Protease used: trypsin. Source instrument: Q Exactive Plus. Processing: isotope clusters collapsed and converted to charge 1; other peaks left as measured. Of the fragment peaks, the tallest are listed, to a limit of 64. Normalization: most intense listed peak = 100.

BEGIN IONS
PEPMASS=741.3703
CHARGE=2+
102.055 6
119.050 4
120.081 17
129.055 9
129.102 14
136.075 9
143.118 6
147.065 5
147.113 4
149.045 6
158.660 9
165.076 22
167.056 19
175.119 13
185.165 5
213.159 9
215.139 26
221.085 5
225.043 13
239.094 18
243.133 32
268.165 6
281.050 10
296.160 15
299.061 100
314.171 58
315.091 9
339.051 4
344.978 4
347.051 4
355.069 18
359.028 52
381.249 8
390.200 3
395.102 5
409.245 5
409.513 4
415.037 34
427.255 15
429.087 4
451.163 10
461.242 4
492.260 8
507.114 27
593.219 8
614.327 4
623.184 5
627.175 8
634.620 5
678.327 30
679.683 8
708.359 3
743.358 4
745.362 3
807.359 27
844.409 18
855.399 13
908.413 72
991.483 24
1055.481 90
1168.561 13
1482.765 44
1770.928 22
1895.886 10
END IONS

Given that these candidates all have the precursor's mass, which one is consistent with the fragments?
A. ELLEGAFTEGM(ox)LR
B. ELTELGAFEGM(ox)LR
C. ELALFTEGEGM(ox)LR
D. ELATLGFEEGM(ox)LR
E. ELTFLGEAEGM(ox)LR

C
The matched b and y ions number 3 for A, 3 for B, 10 for C, 5 for D and 4 for E.

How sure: near certain, 99%
Explained peaks: y1 at 175.119, y4 at 492.260, y6 at 678.327, y7 at 807.359, y8 at 908.413, y9 at 1055.481, y10 at 1168.561, b2 at 243.133, b3 at 314.171, b4 at 427.255, y6-CH4SO at 614.327, y8-CH4SO at 844.409, y9-CH4SO at 991.483, b3-H2O at 296.160, b4-H2O at 409.245, a1 at 102.055, a2 at 215.139, imm F at 120.081